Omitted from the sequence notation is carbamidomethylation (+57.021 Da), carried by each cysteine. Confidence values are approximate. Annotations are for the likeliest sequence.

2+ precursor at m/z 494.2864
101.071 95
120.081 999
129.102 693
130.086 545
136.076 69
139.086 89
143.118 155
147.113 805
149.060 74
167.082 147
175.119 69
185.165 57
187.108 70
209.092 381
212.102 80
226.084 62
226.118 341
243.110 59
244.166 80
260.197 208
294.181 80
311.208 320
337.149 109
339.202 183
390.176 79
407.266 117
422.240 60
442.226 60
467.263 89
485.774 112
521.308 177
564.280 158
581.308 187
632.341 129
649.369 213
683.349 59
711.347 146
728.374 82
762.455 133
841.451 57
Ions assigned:
101.071  Imm-Q
120.081  Imm-F
129.102  y1-H2O
130.086  y1-NH3
147.113  y1
209.092  b2-NH3
226.118  b2
243.110  int. QN
260.197  y2
311.208  a3
339.202  b3
390.176  int. QNF
407.266  y3
467.263  b4
485.774  p-NH3 2+
521.308  y4
564.280  b5-NH3
581.308  b5
632.341  y5-NH3
649.369  y5
711.347  b6-NH3
728.374  b6
762.455  y6
841.451  b7
ID: KD[Dehydrated]LQNFLK
ID confidence: 90%
Alternative assignments: none
Calculated monoisotopic mass: 986.5549 Da
Mass error: +3.4 ppm
Share of listed intensity explained: 83%
From protein: Protein S100-A9 (S100A9, P06702)
Measured neutral mass: 986.558 Da

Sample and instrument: The biological material was derived from Homo sapiens. Recorded for this sample: material: skin stratum corneum (tape strip); clinical group: actinic keratosis lesion. Proteins were digested with trypsin. Instrument: Q Exactive; fragmentation: HCD.